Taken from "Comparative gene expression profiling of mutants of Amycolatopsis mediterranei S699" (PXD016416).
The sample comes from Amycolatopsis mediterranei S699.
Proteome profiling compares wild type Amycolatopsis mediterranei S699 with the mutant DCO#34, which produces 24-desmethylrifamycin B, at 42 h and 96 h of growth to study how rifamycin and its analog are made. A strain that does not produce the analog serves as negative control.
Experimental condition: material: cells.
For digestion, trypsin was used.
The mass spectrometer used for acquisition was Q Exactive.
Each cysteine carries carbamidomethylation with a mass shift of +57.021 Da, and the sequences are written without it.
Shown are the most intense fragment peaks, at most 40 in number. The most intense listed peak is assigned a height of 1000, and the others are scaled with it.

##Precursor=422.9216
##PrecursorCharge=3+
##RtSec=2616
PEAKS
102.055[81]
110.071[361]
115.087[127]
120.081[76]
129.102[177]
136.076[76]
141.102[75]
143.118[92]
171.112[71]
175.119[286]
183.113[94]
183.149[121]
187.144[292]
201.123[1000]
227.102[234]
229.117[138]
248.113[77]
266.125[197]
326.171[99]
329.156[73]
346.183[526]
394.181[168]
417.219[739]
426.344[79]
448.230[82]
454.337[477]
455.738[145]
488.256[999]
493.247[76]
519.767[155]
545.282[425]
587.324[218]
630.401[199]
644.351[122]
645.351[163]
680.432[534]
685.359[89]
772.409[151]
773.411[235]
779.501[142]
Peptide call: KILVPEVAAGNR
Certainty: firm, 99%
PTMs: none
Chemical formula: C56H99N17O16
Bond coverage: 6 of 11
Protein: Uncharacterized protein (RAM_32415, A0A9R0P259)
Protein positions: 77-88
Observed mass: 1265.743 Da
Order taken from the database: K1-V4, P5-E6, G10-N11
Fragment ions:
y1 175.119
y3 346.183
y4 417.219
y5 488.256
y6 587.324
b4 454.337
b6 680.432
b7 779.501
y3-17 329.156
y9-17(2+) 448.230
a4 426.344
int. VA-28 143.118
int. VA 171.112
int. EV-28 201.123
int. PE 227.102
int. EV 229.117
int. VPE 326.171
immonium E 102.055